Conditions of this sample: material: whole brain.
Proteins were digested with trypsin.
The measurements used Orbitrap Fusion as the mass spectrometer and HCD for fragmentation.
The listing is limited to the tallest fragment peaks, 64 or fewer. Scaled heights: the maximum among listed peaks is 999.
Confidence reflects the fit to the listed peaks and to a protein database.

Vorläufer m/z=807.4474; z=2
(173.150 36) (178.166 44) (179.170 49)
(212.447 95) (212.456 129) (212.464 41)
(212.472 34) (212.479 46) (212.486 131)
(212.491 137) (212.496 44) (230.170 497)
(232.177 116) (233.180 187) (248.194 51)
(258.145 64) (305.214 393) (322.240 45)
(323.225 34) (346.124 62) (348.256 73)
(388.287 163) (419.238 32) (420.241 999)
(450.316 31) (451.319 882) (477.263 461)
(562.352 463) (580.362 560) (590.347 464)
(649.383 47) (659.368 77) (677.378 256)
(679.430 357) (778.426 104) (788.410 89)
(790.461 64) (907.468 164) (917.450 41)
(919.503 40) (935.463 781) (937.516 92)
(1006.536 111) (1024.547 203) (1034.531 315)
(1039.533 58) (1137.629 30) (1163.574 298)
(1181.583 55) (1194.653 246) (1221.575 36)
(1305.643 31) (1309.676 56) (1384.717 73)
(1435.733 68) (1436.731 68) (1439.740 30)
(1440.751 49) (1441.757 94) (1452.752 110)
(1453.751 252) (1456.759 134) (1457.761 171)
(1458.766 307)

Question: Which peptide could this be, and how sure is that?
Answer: [TMTpro]-DGLSEEVEK[TMTpro]
Confidence: very high, 99%

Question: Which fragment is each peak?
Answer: 258.145: internal GLS | 305.214: whole tag | 346.124: internal SEE | 420.241: b1+ | 451.319: y1+ | 477.263: b2+ | 562.352: a3+ | 580.362: y2+ | 590.347: b3+ | 649.383: a4+ | 659.368: b4-H2O+ | 677.378: b4+ | 679.430: y3+ | 788.410: b5-H2O+ | 790.461: y4-H2O+ | 907.468: a6+ | 917.450: b6-H2O+ | 919.503: y5-H2O+ | 935.463: b6+ | 937.516: y5+ | 1006.536: y6-H2O+ | 1024.547: y6+ | 1034.531: b7+ | 1137.629: y7+ | 1163.574: b8+ | 1194.653: y8+